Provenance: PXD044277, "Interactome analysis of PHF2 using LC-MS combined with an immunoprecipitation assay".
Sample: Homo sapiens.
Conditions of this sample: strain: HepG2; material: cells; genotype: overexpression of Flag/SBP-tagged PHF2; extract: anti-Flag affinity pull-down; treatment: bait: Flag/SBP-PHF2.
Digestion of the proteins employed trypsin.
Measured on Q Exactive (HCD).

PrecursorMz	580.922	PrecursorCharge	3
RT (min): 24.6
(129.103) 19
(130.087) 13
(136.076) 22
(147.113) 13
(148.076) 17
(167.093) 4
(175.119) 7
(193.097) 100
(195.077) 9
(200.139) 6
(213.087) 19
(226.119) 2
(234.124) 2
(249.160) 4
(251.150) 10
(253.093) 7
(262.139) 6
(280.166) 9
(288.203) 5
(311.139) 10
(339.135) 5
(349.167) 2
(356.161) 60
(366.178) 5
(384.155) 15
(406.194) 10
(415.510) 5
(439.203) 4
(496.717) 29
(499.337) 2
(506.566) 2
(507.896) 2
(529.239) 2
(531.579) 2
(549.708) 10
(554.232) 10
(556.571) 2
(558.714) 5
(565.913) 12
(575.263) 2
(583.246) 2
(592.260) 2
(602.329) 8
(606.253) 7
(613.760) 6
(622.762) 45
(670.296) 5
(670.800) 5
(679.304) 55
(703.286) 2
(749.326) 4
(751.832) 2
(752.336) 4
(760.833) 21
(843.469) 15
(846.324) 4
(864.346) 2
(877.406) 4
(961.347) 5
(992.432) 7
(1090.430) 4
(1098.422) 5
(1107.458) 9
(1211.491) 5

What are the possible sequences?
(+57.02)-YYLHDDREGEGSDK [85%]

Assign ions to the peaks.
129.10  y1-H2O
130.09  y1-NH3
136.08  immonium Y
147.11  y1
193.10  a1
251.15  internal LH
253.09  internal HD
262.14  y2
349.17  y3
356.16  a2
366.18  internal LHD
384.16  b2
406.19  y4
415.51  y11+++
439.20  y8++
496.72  y9++
529.24  internal YLHD
554.23  y10++
592.26  y6
613.76  y11-H2O++
622.76  y11++
670.30  y12-H2O++
670.80  y12-NH3++
679.30  y12++
703.29  y7-H2O
749.33  b5
751.83  y13-H2O++
752.34  y13-H2O++ isotope
760.83  y13++
864.35  b6
877.41  y8
992.43  y9
1090.43  y10-NH3
1107.46  y10